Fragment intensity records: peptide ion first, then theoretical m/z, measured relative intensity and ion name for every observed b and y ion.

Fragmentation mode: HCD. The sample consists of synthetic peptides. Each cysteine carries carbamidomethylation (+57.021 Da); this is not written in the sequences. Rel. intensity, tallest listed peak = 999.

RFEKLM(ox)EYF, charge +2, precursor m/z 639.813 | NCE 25
```text
166.086, int 140 y1
304.177, int 20 b2
329.150, int 170 y2
411.221, int 40 b6^2
433.219, int 110 b3
458.192, int 10 y3
475.742, int 260 b7^2
557.273, int 999 b8^2
561.314, int 100 b4
605.228, int 40 y4
674.398, int 130 b5
718.312, int 10 y5
821.434, int 120 b6
846.407, int 30 y6
950.476, int 110 b7
1113.540, int 20 b8
```

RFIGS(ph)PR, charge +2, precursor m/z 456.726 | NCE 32
```text
175.119, int 190 y1
272.172, int 999 y2
304.177, int 20 b2
474.282, int 50 b4
```

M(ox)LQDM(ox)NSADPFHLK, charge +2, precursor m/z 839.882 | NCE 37
```text
147.113, int 80 y1
260.197, int 110 y2
261.127, int 180 b2
389.185, int 150 b3
397.256, int 380 y3
504.212, int 60 b4
544.324, int 80 y4
641.377, int 999 y5
756.404, int 70 y6
827.441, int 50 y7
914.473, int 80 y8
1028.516, int 70 y9
1175.551, int 20 y10
1290.578, int 40 y11
```

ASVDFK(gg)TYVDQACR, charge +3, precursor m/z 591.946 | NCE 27
```text
159.076, int 200 b2
175.119, int 50 y1
258.145, int 20 b3
267.626, int 20 y4^2
325.140, int 40 y5^2
335.150, int 100 y2
373.172, int 90 b4
374.674, int 50 y6^2
406.187, int 260 y3
456.206, int 30 y7^2
506.729, int 20 y8^2
513.748, int 20 b8^2
520.240, int 40 b5
534.245, int 350 y4
627.798, int 270 y9^2
649.272, int 999 y5
701.333, int 270 y10^2
748.341, int 460 y6
758.846, int 310 y11^2
762.378, int 60 b6
800.359, int 20 b13^2
808.380, int 200 y12^2
851.896, int 80 y13^2
863.426, int 70 b7
911.404, int 240 y7
1012.452, int 280 y8
1026.489, int 100 b8
1125.557, int 10 b9
1254.590, int 20 y9
```

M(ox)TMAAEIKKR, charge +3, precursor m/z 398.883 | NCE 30
```text
175.119, int 400 y1
216.158, int 30 y3^2
249.090, int 80 b2
272.700, int 250 y4^2
303.214, int 180 y2
337.221, int 80 y5^2
372.740, int 410 y6^2
408.259, int 999 y7^2
431.309, int 280 y3
473.779, int 669 y8^2
524.303, int 100 y9^2
544.393, int 240 y4
673.436, int 210 y5
744.473, int 220 y6
815.510, int 170 y7
```

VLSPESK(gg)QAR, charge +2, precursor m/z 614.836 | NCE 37
```text
175.119, int 80 y1
213.160, int 400 b2
246.156, int 70 y2
300.192, int 100 b3
374.215, int 130 y3
465.244, int 739 y7^2
508.760, int 180 y8^2
616.353, int 110 y4
703.385, int 619 y5
832.427, int 410 y6
929.480, int 999 y7
1016.512, int 949 y8
1129.596, int 70 y9
```

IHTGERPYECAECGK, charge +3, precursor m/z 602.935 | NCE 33
```text
147.113, int 86 y1
204.134, int 150 y2
251.150, int 698 b2
352.198, int 64 b3
364.165, int 236 y3
493.208, int 32 y4
557.221, int 21 y9^2
564.245, int 43 y5
635.271, int 43 y10^2
657.798, int 21 b11^2
699.792, int 21 y11^2
722.320, int 21 b12^2
724.275, int 54 y6
728.303, int 258 y12^2
778.827, int 999 y13^2
847.357, int 64 y14^2
853.318, int 21 y7
1113.434, int 43 y9
```

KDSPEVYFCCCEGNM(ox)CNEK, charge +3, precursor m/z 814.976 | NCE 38
```text
147.113, int 282 y1
244.129, int 223 b2
276.155, int 223 y2
331.161, int 235 b3
390.198, int 306 y3
410.198, int 71 b7^2
550.229, int 470 y4
557.257, int 294 b5
656.325, int 964 b6
697.264, int 212 y5
811.307, int 71 y6
819.388, int 999 b7
868.329, int 529 y7
966.457, int 400 b8
997.371, int 118 y8
1126.487, int 71 b9
1157.402, int 118 y9
1317.433, int 59 y10
```

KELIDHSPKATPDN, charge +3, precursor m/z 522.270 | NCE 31
```text
133.061, int 999 y1
248.088, int 70 y2
258.145, int 40 b2
345.140, int 290 y3
368.703, int 290 b6^2
371.229, int 40 b3
371.690, int 60 y7^2
412.219, int 270 b7^2
483.736, int 40 y9^2
524.793, int 60 b9^2
560.311, int 60 b10^2
599.340, int 150 b5
610.835, int 290 b11^2
645.320, int 70 y6
654.333, int 120 y12^2
716.875, int 519 b13^2
718.854, int 110 y13^2
736.399, int 100 b6
742.373, int 300 y7
823.431, int 60 b7
829.405, int 120 y8
```

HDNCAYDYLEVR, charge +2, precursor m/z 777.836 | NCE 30
```text
175.119, int 190 y1
253.093, int 999 b2
274.187, int 470 y2
367.136, int 140 b3
403.230, int 80 y3
516.314, int 70 y4
520.182, int 10 b8^2
527.167, int 130 b4
598.204, int 130 b5
679.377, int 460 y5
761.267, int 90 b6
794.404, int 170 y6
876.294, int 210 b7
957.468, int 240 y7
1028.505, int 200 y8
1039.357, int 50 b8
1152.442, int 40 b9
1188.535, int 190 y9
1281.484, int 80 b10
1302.578, int 460 y10
1380.552, int 10 b11
1417.605, int 380 y11
```

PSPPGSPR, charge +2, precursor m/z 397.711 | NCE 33
```text
175.119, int 20 y1
185.092, int 140 b2
257.143, int 410 y5^2
272.172, int 20 y2
305.669, int 659 y6^2
416.225, int 150 y4
513.278, int 999 y5
610.331, int 460 y6
697.363, int 220 y7
```

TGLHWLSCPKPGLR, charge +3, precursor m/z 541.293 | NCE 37
```text
159.076, int 50 b2
175.119, int 170 y1
221.642, int 40 y4^2
334.216, int 40 y6^2
345.224, int 40 y3
409.219, int 120 b4
414.231, int 60 y7^2
442.277, int 999 y4
457.747, int 60 y8^2
514.289, int 100 y9^2
570.372, int 80 y5
595.299, int 120 b5
607.329, int 130 y10^2
667.425, int 390 y6
675.859, int 30 y11^2
708.383, int 90 b6
795.415, int 50 b7
827.456, int 50 y7
914.488, int 210 y8
955.445, int 30 b8
1027.572, int 110 y9
1213.651, int 50 y10
```

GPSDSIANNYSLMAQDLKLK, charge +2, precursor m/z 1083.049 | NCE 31
```text
147.113, int 220 y1
155.081, int 280 b2
242.114, int 220 b3
260.197, int 420 y2
357.140, int 869 b4
388.292, int 509 y3
444.173, int 410 b5
501.376, int 729 y4
557.257, int 230 b6
616.403, int 460 y5
628.294, int 240 b7
742.337, int 130 b8
744.461, int 360 y6
804.924, int 70 y14^2
815.499, int 829 y7
856.380, int 100 b9
904.982, int 170 y16^2
946.539, int 659 y8
962.496, int 70 y17^2
1059.623, int 360 y9
1106.475, int 60 b11
1146.655, int 989 y10
1219.559, int 70 b12
1309.718, int 659 y11
1423.761, int 500 y12
1537.804, int 739 y13
1608.841, int 999 y14
1664.722, int 60 b16
1721.925, int 100 y15
1808.958, int 80 y16
```